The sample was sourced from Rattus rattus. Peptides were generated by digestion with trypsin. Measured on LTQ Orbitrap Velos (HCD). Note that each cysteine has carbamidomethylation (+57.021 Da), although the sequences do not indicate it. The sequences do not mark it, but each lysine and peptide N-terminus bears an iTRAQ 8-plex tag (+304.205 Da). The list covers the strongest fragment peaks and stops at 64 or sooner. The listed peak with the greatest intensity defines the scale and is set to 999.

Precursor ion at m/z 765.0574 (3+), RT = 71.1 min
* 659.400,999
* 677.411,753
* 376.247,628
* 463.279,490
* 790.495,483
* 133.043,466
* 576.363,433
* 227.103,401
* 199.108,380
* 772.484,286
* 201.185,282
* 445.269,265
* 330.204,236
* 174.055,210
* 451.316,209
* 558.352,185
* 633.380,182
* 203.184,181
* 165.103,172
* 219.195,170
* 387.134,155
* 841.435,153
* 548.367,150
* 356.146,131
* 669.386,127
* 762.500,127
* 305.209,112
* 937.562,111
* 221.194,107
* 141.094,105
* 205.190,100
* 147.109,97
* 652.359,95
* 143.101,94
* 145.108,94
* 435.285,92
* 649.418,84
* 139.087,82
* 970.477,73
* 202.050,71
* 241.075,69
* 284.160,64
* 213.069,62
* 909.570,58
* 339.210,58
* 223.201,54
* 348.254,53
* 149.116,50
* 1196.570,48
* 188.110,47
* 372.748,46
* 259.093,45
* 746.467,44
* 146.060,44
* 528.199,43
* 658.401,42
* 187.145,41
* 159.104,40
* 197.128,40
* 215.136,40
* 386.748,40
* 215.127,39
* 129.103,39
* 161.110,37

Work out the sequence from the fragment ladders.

The precursor m/z of 765.0574 at charge 3+ translates to a neutral mass of 2292.150 Da.

Reading the y ions from the C-terminus, with water plus a proton (19.018) as the start:
y1 451.316: +432.298 = K(+304.21)
y? 669.386: +218.070 = possibly A + M(+15.99), or M + S
y? 841.435: +172.049 = possibly D + G
y? 970.477: +129.042 = E
y? 1196.570: +226.093 = possibly E + P
From the final y ion to the whole peptide (MH+): 1096.59 = a gap that this step does not resolve

b series | from N-terminus | start H+ (1.007):
b1 376.247: +375.240 = A with the terminal +304.21
b2 463.279: +87.032 = S
b3 576.363: +113.084 = L/I
b4 677.411: +101.048 = T
b5 790.495: +113.084 = L/I
b6 937.562: +147.067 = F

Across the two ladders, b 937.562 to the complement of y 1196.570: 160.03 = C(+57.02)

What the steps support is ASLTLFC[226.093 Da]E[172.049 Da][218.070 Da]K; they leave the rest open. Mass does not tell L from I, so L stands for either.

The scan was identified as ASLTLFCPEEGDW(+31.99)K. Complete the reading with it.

Gap 226.093 -> PE (226.095)
Gap 172.049 -> GD (172.048)
Gap 218.070 -> W(+31.99) (218.069)
Whole peptide: calculated 2292.156 Da, measured 2292.150.

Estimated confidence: fairly confident, 90%
Fragment matches: {"imm C(cam)": 133.043, "int LT-28": 187.145, "int LT-18": 197.128, "int PE-28": 199.108, "int LT": 215.136, "int PE": 227.103, "int EE": 259.093, "tag ion": 305.209, "a(1)": 348.254, "int PEE": 356.146, "b(1)": 376.247, "int CPE": 387.134, "a(2)": 435.285, "b(2)-18": 445.269, "y(1)": 451.316, "b(2)": 463.279, "int PEEGD": 528.199, "a(3)": 548.367, "b(3)-18": 558.352, "b(3)": 576.363, "a(4)": 649.418, "y(2)-17": 652.359, "b(4)-18": 659.400, "y(2)": 669.386, "b(4)": 677.411, "a(5)": 762.500, "b(5)-18": 772.484, "b(5)": 790.495, "y(4)": 841.435, "a(6)": 909.570, "b(6)": 937.562, "y(5)": 970.477, "y(7)": 1196.570}